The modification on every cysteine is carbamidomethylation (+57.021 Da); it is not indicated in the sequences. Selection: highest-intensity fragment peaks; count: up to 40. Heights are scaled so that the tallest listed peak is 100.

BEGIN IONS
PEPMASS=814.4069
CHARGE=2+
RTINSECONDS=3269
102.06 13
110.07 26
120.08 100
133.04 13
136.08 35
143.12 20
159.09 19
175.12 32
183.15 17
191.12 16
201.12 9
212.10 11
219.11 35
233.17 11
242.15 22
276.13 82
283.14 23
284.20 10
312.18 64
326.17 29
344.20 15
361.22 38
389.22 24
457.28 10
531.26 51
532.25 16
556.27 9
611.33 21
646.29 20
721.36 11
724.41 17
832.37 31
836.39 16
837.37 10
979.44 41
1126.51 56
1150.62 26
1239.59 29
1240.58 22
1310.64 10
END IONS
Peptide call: FAGLLFFWDANGNR
ID confidence: confident
Modified residues: none; Explained intensity: 57%; Bond coverage: 9 of 13; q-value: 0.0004; Order not shown by the fragments: F1-A2, A10-N13
Fragment ions: 175.12 y1, 531.26 y5, 646.29 y6, 832.37 y7, 979.44 y8, 1126.51 y9, 1239.59 y10, 219.11 b2, 276.13 b3, 389.22 b4, 191.12 a2, 361.22 a4, 242.15 int AGL, 284.20 int GLL, 120.08 imm(F), 159.09 imm(W)

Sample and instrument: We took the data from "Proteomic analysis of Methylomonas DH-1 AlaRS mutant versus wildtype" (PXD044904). The sample analysed here came from Methylomonas sp. Sample details: strain: DH-1; material: cells; medium: nitrate mineral salts medium with 20% methane. enzyme=trypsin. Setup: Q Exactive Plus, HCD.